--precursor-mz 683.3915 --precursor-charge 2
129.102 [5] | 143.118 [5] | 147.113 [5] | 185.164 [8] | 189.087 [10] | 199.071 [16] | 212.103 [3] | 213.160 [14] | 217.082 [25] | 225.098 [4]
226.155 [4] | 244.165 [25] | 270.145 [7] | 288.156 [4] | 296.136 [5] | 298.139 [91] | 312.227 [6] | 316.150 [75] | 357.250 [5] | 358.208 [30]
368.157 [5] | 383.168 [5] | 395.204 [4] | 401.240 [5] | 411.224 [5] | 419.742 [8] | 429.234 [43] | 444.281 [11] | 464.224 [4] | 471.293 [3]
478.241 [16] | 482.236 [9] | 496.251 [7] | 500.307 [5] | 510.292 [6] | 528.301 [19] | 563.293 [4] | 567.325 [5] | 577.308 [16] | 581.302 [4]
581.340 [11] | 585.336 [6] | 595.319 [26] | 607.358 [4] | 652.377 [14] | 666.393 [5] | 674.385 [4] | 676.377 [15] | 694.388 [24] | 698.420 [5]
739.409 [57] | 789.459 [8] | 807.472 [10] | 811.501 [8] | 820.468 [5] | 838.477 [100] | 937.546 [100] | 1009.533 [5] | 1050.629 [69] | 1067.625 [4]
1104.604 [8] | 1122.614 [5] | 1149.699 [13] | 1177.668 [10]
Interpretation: DTVLVVSAHSLPK (99%)
Mods: none | Molecular formula: C61H104N16O19 | Calculated monoisotopic mass: 1364.7664 Da | Precursor mass error: +1.5 ppm | Explained intensity: 77% | Bonds covered: 11 of 12 | From protein: Coproporphyrin III ferrochelatase (cpfC, P64124) | Protein's organism: Staphylococcus aureus | Order taken from the database: D1-T2
What each peak is:
129.102 [5] <y1-H2O> | 143.118 [5] <?> | 147.113 [5] <y1> | 185.164 [8] <int. VL-CO> | 189.087 [10] <a2> | 199.071 [16] <b2-H2O> | 212.103 [3] <?> | 213.160 [14] <int. VL> | 217.082 [25] <b2> | 225.098 [4] <int. HS>
226.155 [4] <y2-H2O> | 244.165 [25] <y2> | 270.145 [7] <?> | 288.156 [4] <a3> | 296.136 [5] <int. SAH> | 298.139 [91] <b3-H2O> | 312.227 [6] <int. VLV> | 316.150 [75] <b3> | 357.250 [5] <y3> | 358.208 [30] <?>
368.157 [5] <?> | 383.168 [5] <int. SAHS> | 395.204 [4] <int. VSAH> | 401.240 [5] <a4> | 411.224 [5] <b4-H2O> | 419.742 [8] <y8++> | 429.234 [43] <b4> | 444.281 [11] <y4> | 464.224 [4] <?> | 471.293 [3] <?>
478.241 [16] <?> | 482.236 [9] <?> | 496.251 [7] <?> | 500.307 [5] <a5> | 510.292 [6] <b5-H2O> | 528.301 [19] <b5> | 563.293 [4] <?> | 567.325 [5] <?> | 577.308 [16] <?> | 581.302 [4] <?>
581.340 [11] <y5> | 585.336 [6] <?> | 595.319 [26] <?> | 607.358 [4] <?> | 652.377 [14] <y6> | 666.393 [5] <?> | 674.385 [4] <precursor-H2O++> | 676.377 [15] <?> | 694.388 [24] <?> | 698.420 [5] <?>
739.409 [57] <y7> | 789.459 [8] <?> | 807.472 [10] <?> | 811.501 [8] <?> | 820.468 [5] <y8-H2O> | 838.477 [100] <y8> | 937.546 [100] <y9> | 1009.533 [5] <b10> | 1050.629 [69] <y10> | 1067.625 [4] <?>
1104.604 [8] <b11-H2O> | 1122.614 [5] <b11> | 1149.699 [13] <y11> | 1177.668 [10] <?>

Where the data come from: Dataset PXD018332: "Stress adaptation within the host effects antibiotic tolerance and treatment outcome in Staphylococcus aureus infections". The sample material stems from Staphylococcus aureus. The sample: extract: insoluble protein fraction, trypsin digest. The protease used was trypsin. MS used: Q Exactive.